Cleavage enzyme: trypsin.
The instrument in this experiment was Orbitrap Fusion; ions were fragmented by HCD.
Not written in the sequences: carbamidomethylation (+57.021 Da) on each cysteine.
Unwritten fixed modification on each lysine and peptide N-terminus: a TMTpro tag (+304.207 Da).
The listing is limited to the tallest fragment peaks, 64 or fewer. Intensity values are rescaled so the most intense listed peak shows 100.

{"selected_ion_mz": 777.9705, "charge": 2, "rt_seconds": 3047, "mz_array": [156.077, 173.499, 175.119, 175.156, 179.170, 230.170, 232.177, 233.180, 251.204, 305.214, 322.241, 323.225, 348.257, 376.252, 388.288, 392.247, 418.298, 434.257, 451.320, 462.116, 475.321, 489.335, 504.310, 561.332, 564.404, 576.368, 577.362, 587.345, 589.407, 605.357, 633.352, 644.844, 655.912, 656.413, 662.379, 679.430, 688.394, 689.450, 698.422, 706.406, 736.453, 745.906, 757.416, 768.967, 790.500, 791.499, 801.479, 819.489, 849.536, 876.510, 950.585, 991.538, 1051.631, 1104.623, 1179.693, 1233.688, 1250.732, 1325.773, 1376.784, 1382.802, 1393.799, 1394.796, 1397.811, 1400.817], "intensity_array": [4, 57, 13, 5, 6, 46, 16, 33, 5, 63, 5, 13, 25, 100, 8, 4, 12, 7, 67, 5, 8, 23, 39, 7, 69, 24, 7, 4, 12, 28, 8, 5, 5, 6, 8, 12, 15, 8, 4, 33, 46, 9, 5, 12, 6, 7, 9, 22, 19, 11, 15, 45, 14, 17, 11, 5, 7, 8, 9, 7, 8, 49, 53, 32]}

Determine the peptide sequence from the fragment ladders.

Precursor neutral mass is 1553.926 Da (m/z 777.9705, charge state 2+).

y series, read from the C-terminus, beginning at water plus a proton (19.018):
y1 451.320: +432.302 = K(+304.21)
y2 564.404: +113.084 = L/I
y3 679.430: +115.026 = D
y4 736.453: +57.023 = G
y5 849.536: +113.083 = L/I
y6 950.585: +101.049 = T
y7 1051.631: +101.046 = T
y8 1179.693: +128.062 = Q
Taking the last y ion from MH+ leaves 375.24 = A with the terminal +304.21

b series read N-terminus first; origin at a proton (1.007):
b1 376.252: +375.245 = A with the terminal +304.21
b2 504.310: +128.058 = Q
b3 605.357: +101.047 = T
b4 706.406: +101.049 = T
b5 819.489: +113.083 = L/I
b6 876.510: +57.021 = G
b7 991.538: +115.028 = D
b8 1104.623: +113.085 = L/I
Going from the last b ion to the whole peptide (MH+ minus water): 432.30 = K(+304.21)

The peptide AQTTLGDLK is the match, with a theoretical mass of 1553.927 Da. Telling L from I takes more than these masses.

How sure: 99%
What each peak is:
* 305.214 = whole tag
* 348.257 = a1+
* 376.252 = b1+
* 451.320 = y1+
* 504.310 = b2+
* 564.404 = y2+
* 577.362 = a3+
* 587.345 = b3-H2O+
* 605.357 = b3+
* 679.430 = y3+
* 688.394 = b4-H2O+
* 706.406 = b4+
* 736.453 = y4+
* 768.967 = prec-H2O++
* 791.499 = a5+
* 801.479 = b5-H2O+
* 819.489 = b5+
* 849.536 = y5+
* 876.510 = b6+
* 950.585 = y6+
* 991.538 = b7+
* 1051.631 = y7+
* 1104.623 = b8+
* 1179.693 = y8+